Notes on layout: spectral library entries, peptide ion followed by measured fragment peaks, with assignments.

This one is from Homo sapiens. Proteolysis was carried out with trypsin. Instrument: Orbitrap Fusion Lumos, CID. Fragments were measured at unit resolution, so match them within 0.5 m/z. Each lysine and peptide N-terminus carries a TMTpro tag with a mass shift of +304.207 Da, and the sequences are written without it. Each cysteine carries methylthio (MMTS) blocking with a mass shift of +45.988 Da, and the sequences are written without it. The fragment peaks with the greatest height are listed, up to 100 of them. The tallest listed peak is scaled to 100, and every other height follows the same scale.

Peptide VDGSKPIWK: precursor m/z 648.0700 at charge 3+
230.26|3.3; 305.12|2.2; 330.32|2.8; 331.22|2.3;
332.24|2.0; 333.19|3.0; 376.36|2.6; 388.22|2.7;
404.26|10.8 (b1); 405.27|2.4 (b1 isotope); 431.28|4.2; 432.30|11.1;
433.23|3.7; 451.31|14.6 (y1); 452.28|6.1 (y1 isotope); 474.86|4.6;
507.13|2.8; 519.34|25.8 (b2); 520.28|8.0 (b2 isotope); 534.55|3.8;
539.54|3.6; 543.41|2.8; 546.88|9.6; 548.52|63.3 (b5++);
549.50|2.5; 551.17|2.2; 556.22|15.3; 560.28|4.0;
561.35|3.4; 572.06|2.1; 577.22|2.4; 578.31|2.1;
595.65|3.0; 597.01|4.5 (b6++); 602.25|2.3; 604.56|4.9;
610.67|31.3; 620.16|2.2; 626.79|5.5; 628.01|2.3;
630.29|5.6; 631.35|99.2; 632.36|4.0; 636.22|2.5;
637.46|16.9 (y2); 638.48|7.7 (y2 isotope); 639.61|17.2; 640.54|4.4;
642.53|10.0; 653.61|11.1 (b7++); 663.44|2.6 (b4); 671.46|1.9;
687.21|1.9; 711.12|2.4; 712.63|65.7 (y7++); 713.49|6.9;
732.69|2.1; 746.64|13.6 (b8++); 747.35|2.2; 770.30|13.3 (y8++);
771.10|3.9; 782.72|2.7; 819.65|5.1; 820.40|2.3;
833.97|5.3; 847.49|30.0 (y4); 848.46|19.0 (y4 isotope); 849.51|4.7;
856.00|10.0; 857.17|14.1; 858.06|4.2; 863.69|3.6;
864.54|19.1; 865.45|5.9; 866.46|2.1; 882.82|5.4;
883.80|9.2; 884.73|5.2; 885.73|5.4; 891.39|53.7;
892.24|94.3; 893.28|100.0; 894.19|67.1; 895.01|11.3;
906.00|4.0; 907.03|9.1; 907.95|4.1; 915.39|19.4;
916.08|3.4; 937.80|2.0; 1095.73|2.0 (b5); 1120.64|2.3;
1134.73|2.5; 1135.64|4.6; 1136.63|4.0; 1138.71|2.6;
1263.95|2.3; 1264.75|2.2; 1266.73|2.3; 1623.01|2.2
Estimated probability: 99%

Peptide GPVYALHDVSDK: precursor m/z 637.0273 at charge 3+
346.84|5.4; 361.20|6.3; 388.28|5.7; 396.92|13.0 (y8+++ or b5++);
418.01|7.6; 421.18|14.2; 424.48|23.5; 432.18|7.5;
451.28|54.7 (y1); 452.21|17.4 (y1 isotope); 474.42|5.5; 480.82|7.6;
493.75|7.2; 502.86|38.0 (y6++); 508.18|8.7; 521.83|44.9 (b7++);
530.62|9.1; 549.27|16.3 (y2-NH3); 558.34|12.7 (b3); 559.20|8.4;
559.95|6.3; 566.35|18.8 (y2); 567.23|5.6 (y2 isotope); 579.46|100.0 (b8++);
580.31|10.7; 582.38|36.1; 583.35|12.2; 584.52|5.9;
585.40|6.0; 599.70|23.9; 606.04|8.5; 608.31|7.0;
614.81|16.6; 615.99|12.9; 619.25|10.4; 620.25|6.8;
621.45|10.9; 622.14|10.8; 624.95|9.5; 628.10|18.9;
629.01|60.7 (b9++); 631.12|53.5 (prec-H2O+++); 653.39|52.2 (y3); 654.30|12.4 (y3 isotope);
663.19|12.4; 664.03|40.4; 664.69|6.3; 665.58|5.6;
672.30|11.6 (b10++); 672.94|11.3; 693.43|8.3 (a4); 705.07|35.7;
710.41|16.7; 711.41|11.6; 721.43|8.2 (b4); 724.33|14.1;
725.47|7.2; 729.80|36.4 (b11++); 730.45|14.9; 751.37|10.3;
752.41|30.0 (y4); 753.40|5.7 (y4 isotope); 755.88|7.0; 767.41|5.4;
792.49|17.2 (b5); 793.39|10.3 (b5 isotope); 835.53|7.5; 837.67|5.5;
839.24|7.7; 840.21|10.3; 847.50|8.8; 848.44|7.1;
849.46|5.8; 852.38|9.6; 865.74|6.3; 866.67|7.8;
867.55|49.9 (y5); 868.56|12.5 (y5 isotope); 874.35|35.0; 875.25|47.9;
876.21|48.7; 877.18|39.6; 878.22|15.4; 889.63|6.2;
905.53|55.6 (b6); 906.57|18.0 (b6 isotope); 947.49|8.5; 948.57|7.1;
949.57|6.4; 1004.55|13.7 (y6); 1060.63|8.8; 1061.66|13.2;
1062.60|5.4; 1111.59|6.4; 1112.59|16.5; 1113.55|7.6;
1114.54|8.7; 1115.73|9.6; 1116.59|13.0; 1117.62|5.4
Estimated probability: 99%

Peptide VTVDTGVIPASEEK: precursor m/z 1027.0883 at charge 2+
376.28|3.2 (a1); 377.22|2.2; 404.34|11.1 (b1); 405.28|5.0;
451.35|14.8 (y1); 452.35|3.3 (y1 isotope); 505.32|3.9 (b2); 580.39|3.7 (y2);
586.41|3.9 (b3-H2O); 587.49|2.0 (b3-H2O isotope); 604.42|6.6 (b3); 605.32|3.3 (b3 isotope);
709.45|3.0 (y3); 710.40|2.5; 719.45|34.6 (b4); 720.47|12.6 (b4 isotope);
796.42|9.5 (y4); 797.51|4.6 (y4 isotope); 802.50|1.8 (b5-H2O); 805.63|4.2;
820.53|8.8 (b5); 821.45|4.8 (b5 isotope); 833.68|2.1; 859.33|2.1;
862.17|2.1; 867.44|2.0 (y5); 868.47|1.8; 877.47|6.6 (b6);
878.46|3.4 (b6 isotope); 891.64|2.9; 912.94|3.0; 928.44|2.1;
930.82|2.1; 946.42|3.1 (y6-H2O); 947.52|3.6 (y6-NH3); 948.55|2.3;
949.52|2.0; 952.58|2.6; 963.42|2.0; 964.49|100.0 (y6);
965.52|88.0; 966.44|11.7; 976.56|29.5 (b7); 977.55|29.6;
978.50|2.9; 991.35|3.1; 992.40|2.7; 995.04|6.4;
996.48|2.7; 1003.34|1.8; 1005.67|3.6; 1009.54|14.3;
1018.53|16.4; 1019.23|2.5; 1044.60|2.7; 1061.57|2.6;
1062.68|4.0; 1065.66|2.1; 1077.60|14.7 (y7); 1078.55|19.8;
1079.52|4.4; 1088.66|2.0; 1089.65|63.5 (b8); 1090.64|77.4;
1091.62|7.7; 1123.20|2.3; 1137.40|3.7; 1176.65|3.4 (y8);
1177.54|2.1 (y8 isotope); 1187.82|3.5; 1204.15|1.8; 1233.71|4.4 (y9);
1234.72|10.0; 1257.86|2.7 (b10); 1258.73|7.3; 1334.74|11.8 (y10);
1335.72|33.3; 1336.71|5.6; 1432.85|2.0; 1449.88|6.6 (y11);
1450.85|16.6; 1451.86|2.7; 1461.09|4.8; 1474.78|3.3;
1489.77|2.0; 1549.91|3.8; 1602.86|3.4 (b13); 1603.82|8.2;
1649.85|5.3 (y13); 1650.84|14.8; 1651.91|7.5; 1824.88|4.4;
1893.06|9.0; 1894.09|14.8; 1894.97|9.6; 1895.96|5.4;
1896.99|8.3; 1897.95|6.3; 1899.04|6.4; 1900.06|4.7
Estimated probability: 99%

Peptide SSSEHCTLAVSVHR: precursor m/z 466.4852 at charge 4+
246.16|1.7; 249.75|2.2 (y4++); 274.21|1.1; 299.29|2.1 (y5++);
312.24|2.0 (y2); 374.38|3.2; 385.23|1.6; 390.32|1.3;
411.24|2.0; 416.91|6.8 (b5++); 421.65|2.5; 422.34|1.6;
430.96|100.0; 433.35|1.0; 448.28|2.8; 449.27|1.5;
451.35|2.0 (a2); 452.24|1.6; 457.50|6.9; 458.24|1.1;
460.11|1.9; 498.28|7.2 (y4); 499.27|1.5 (y4 isotope); 541.97|1.7;
548.40|1.9; 589.40|2.4 (b8-H2O++); 597.45|1.4; 598.49|5.0 (b8++);
633.70|12.4 (b9++); 634.31|6.7; 659.35|2.2; 683.61|2.5;
717.92|1.3; 729.39|1.1; 747.38|9.2; 748.39|2.3
Estimated probability: 99%